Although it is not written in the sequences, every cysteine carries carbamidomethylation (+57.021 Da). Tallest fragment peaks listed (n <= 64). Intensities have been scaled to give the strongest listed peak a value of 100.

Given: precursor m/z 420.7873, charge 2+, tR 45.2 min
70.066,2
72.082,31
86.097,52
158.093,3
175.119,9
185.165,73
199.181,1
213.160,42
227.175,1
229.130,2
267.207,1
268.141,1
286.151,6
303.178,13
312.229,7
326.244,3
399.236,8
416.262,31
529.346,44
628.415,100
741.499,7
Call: VIVILGAR [0.99]
Elemental formula: C39H73N11O9
Theoretical neutral mass: 839.5593 Da
Matched intensity: 99%
Bond coverage: 6 of 7
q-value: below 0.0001
From protein: Sulfide dehydrogenase subunit beta (sudB, A0A0B7GTU7)
Location: 128-135
Precursor neutral mass: 839.560 Da
Order not shown by the fragments: G6-A7
What each peak is:
imm. V 72.082
imm. L/I 86.097
y1-NH3 158.093
y1 175.119
a2 185.165
internal IL-CO 199.181
b2 213.160
internal IL 227.175
y2-NH3 229.130
y3-NH3 286.151
y3 303.178
b3 312.229
internal IVI 326.244
y4-NH3 399.236
y4 416.262
y5 529.346
y6 628.415
y7 741.499

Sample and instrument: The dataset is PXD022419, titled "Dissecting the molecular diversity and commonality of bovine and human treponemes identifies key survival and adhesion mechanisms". Conditions of this sample: organism: Treponema phagedenis; material: cell pellet. For digestion, trypsin was used. Spectra from Q Exactive.